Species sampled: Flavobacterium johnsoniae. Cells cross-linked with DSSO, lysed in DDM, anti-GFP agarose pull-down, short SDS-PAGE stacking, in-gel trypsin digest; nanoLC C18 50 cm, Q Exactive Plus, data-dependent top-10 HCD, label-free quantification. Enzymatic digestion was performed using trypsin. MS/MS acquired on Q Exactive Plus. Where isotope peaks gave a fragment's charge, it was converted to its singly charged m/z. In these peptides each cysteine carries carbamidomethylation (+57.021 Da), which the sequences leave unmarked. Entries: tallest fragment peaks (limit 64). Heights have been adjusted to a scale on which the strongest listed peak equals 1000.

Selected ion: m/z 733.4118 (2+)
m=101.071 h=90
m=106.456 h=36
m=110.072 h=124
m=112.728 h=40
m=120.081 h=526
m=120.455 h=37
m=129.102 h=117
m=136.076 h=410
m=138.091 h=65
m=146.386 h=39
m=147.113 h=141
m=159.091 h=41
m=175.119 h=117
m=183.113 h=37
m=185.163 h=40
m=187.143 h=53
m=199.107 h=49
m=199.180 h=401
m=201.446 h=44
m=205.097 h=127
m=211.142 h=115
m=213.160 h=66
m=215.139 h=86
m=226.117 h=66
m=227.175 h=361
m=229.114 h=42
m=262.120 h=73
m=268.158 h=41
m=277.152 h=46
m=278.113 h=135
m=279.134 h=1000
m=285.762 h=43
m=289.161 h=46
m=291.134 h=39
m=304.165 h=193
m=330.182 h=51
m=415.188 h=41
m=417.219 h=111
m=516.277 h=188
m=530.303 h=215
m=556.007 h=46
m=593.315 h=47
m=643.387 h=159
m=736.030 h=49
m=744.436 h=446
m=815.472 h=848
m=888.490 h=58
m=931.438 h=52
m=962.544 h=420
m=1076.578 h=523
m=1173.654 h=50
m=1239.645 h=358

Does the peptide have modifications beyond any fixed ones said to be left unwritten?
Negative.

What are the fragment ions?
* 101.071 = immonium Q
* 120.081 = immonium F
* 136.076 = immonium Y
* 175.119 = y1
* 187.143 = TL-CO internal
* 199.180 = a2
* 215.139 = TL internal
* 227.175 = b2
* 262.120 = NF internal
* 277.152 = LY internal
* 278.113 = YN internal
* 289.161 = y2
* 417.219 = y3
* 530.303 = y4
* 643.387 = y5
* 744.436 = y6
* 815.472 = y7
* 962.544 = y8
* 1076.578 = y9
* 1239.645 = y10

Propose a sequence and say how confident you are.
ILYNFATLLQNR (confidence 99%)

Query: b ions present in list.
b2.